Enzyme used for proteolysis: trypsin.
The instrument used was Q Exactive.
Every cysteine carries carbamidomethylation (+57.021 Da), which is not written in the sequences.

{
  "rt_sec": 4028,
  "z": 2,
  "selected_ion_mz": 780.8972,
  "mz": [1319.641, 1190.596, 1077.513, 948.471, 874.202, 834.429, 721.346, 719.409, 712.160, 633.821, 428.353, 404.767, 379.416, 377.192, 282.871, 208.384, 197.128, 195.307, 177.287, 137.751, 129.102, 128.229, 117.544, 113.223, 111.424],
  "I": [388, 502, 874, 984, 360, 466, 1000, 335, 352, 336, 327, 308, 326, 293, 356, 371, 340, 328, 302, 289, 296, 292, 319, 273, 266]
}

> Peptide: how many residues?
It has 13 residues.

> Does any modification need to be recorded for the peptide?
No reportable modification.

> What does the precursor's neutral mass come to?
1559.780 Da, where the mass equals 2 times (m/z − 1.00728).

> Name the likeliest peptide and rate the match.
QLELENLSTQETR
Certainty: almost certain

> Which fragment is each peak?
721.346 (y6); 834.429 (y7); 948.471 (y8); 1077.513 (y9); 1190.596 (y10); 1319.641 (y11)

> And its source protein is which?
Tyrosine-protein phosphatase non-receptor type (PTPN1, A0A671U7W7), residues 155 to 167.